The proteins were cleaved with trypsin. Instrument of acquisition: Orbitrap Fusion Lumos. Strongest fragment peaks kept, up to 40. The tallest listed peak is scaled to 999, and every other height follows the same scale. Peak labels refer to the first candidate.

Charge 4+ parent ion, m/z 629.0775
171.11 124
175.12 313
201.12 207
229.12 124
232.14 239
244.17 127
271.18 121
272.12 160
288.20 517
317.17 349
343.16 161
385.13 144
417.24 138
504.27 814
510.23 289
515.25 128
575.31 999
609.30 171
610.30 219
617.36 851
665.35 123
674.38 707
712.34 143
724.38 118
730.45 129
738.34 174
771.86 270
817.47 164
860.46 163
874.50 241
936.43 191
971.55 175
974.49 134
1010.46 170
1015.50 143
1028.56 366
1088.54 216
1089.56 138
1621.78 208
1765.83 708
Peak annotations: 175.12 y1, 288.20 y2, 417.24 y3, 504.27 y4, 617.36 y5, 730.45 y6, 817.47 y7, 874.50 y8, 971.55 y9, 1028.56 y10, 712.34 b7, 936.43 b9, 771.86 b15++, 271.18 y2-NH3, 724.38 y14-NH3++, 1621.78 b16-H2O, 1765.83 b18-H2O, 171.11 int. LG, 201.12 int. LS
First choice: SGPGHYLSHLLGHEGPGSLLSELR
Certainty: confident, 99%
Close rivals: none in contention
Theoretical neutral mass: 2512.2823 Da
Mass error: -0.5 ppm
Cleavages seen: 12 of 23
Precursor neutral mass: 2512.281 Da
Stretches of unproven order: S1-L7, S8-H9, L10-E14